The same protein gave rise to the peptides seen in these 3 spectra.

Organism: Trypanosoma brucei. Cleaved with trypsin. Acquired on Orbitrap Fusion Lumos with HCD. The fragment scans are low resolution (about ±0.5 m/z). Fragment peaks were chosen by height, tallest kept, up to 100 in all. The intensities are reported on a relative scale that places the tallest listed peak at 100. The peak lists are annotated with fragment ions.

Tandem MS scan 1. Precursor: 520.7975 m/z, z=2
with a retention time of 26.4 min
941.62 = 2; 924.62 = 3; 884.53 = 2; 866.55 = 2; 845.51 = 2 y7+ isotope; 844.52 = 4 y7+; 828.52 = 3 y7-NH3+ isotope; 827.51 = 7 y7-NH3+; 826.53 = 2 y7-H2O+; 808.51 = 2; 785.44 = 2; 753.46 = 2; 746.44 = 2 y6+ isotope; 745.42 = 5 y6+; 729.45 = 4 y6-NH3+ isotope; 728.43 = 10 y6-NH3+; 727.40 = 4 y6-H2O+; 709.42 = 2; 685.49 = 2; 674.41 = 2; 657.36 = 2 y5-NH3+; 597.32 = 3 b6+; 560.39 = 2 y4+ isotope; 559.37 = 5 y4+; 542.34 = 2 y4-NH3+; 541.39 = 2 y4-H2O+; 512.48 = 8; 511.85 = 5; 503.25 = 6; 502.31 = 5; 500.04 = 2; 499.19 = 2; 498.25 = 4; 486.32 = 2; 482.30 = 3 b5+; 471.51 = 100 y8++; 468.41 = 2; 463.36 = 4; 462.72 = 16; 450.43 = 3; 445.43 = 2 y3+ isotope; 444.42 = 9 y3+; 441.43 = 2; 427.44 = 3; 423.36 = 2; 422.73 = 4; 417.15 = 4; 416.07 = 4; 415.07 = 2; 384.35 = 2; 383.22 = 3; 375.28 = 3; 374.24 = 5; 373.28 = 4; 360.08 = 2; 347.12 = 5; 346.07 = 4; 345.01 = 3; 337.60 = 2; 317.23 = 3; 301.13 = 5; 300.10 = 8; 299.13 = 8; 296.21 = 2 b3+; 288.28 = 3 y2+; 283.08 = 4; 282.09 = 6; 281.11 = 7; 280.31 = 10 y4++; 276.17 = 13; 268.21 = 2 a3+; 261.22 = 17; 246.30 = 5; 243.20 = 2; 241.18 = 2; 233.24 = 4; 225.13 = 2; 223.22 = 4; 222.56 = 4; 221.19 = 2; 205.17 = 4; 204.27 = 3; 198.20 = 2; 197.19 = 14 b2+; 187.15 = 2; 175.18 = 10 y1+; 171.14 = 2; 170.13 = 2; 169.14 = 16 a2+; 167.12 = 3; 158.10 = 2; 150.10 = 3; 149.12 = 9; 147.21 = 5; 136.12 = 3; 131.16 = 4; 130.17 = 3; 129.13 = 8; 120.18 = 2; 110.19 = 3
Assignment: VPVADDRLR
Confidence: near certain, 99%
Runners-up: none found

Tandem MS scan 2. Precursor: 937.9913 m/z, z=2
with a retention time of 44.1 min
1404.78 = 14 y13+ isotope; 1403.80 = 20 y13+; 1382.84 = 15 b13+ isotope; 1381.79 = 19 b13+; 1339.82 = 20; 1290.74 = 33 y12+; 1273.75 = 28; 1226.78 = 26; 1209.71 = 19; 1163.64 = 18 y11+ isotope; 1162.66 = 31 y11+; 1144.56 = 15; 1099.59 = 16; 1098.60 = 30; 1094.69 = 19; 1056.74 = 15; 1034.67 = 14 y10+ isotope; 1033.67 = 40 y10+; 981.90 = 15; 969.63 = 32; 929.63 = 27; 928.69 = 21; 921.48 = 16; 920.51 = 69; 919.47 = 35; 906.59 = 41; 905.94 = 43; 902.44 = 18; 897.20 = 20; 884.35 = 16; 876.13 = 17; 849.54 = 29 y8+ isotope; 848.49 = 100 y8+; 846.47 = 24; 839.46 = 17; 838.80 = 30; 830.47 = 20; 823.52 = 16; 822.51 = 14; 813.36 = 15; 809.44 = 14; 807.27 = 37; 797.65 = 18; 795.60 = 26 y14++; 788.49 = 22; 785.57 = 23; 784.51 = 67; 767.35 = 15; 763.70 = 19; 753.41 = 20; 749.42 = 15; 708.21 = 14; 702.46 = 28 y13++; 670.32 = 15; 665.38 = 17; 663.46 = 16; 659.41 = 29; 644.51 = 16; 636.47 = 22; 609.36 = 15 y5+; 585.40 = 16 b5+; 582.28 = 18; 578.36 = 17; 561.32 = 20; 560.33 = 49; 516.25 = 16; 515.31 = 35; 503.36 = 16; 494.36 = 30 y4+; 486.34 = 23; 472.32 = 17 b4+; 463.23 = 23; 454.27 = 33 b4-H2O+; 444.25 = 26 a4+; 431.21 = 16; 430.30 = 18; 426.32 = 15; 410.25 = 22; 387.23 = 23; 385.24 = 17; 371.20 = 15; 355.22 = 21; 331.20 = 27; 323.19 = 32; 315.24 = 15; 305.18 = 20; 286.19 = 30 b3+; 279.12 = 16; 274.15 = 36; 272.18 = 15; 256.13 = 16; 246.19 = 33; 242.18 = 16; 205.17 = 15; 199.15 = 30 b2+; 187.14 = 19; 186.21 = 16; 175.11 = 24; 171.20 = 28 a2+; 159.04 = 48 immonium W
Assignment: VVSWLQEGKPAADM[Oxidation]SLK
Confidence: near certain, 99%
Runners-up: none found

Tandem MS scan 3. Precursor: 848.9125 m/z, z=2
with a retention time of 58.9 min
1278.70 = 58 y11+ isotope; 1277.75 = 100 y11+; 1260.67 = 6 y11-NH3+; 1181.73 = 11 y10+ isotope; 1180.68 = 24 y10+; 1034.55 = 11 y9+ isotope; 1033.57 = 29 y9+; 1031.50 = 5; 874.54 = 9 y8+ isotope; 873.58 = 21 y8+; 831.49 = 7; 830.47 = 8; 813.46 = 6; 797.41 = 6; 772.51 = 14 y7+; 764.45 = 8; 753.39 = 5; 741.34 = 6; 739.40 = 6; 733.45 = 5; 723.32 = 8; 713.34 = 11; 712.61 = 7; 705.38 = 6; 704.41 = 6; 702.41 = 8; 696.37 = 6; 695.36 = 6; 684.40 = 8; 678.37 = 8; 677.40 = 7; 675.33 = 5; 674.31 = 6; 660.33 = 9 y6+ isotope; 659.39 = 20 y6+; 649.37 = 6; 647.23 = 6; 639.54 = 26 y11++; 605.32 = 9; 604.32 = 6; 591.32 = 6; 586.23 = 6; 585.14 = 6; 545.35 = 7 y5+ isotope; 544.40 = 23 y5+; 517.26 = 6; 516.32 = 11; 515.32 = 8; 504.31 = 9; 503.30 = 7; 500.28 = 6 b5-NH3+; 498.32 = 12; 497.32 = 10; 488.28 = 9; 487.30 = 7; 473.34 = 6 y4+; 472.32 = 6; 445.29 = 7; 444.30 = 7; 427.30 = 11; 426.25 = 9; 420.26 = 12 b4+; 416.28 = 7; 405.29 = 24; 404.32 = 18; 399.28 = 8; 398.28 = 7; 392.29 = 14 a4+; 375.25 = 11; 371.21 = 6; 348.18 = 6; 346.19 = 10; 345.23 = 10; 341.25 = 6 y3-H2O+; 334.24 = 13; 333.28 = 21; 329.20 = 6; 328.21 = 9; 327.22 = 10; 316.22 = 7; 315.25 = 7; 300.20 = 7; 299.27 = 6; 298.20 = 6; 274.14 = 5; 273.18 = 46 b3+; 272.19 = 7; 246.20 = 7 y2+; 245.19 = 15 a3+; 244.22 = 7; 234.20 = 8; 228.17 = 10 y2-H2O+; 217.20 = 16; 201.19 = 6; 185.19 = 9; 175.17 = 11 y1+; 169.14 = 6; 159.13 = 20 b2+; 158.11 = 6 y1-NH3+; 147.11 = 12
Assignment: TGNFPFC[Carbamidomethyl]TIDANLAR
Confidence: near certain, 99%
Runners-up: none found

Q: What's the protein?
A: GTP binding protein, putative (28H13.470, Q586V0).

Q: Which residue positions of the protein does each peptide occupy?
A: TGNFPFCTIDANLAR (38-52), VPVADDRLR (53-61), VVSWLQEGKPAADMSLK (171-187).

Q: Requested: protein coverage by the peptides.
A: 41 of 367 residues (11%).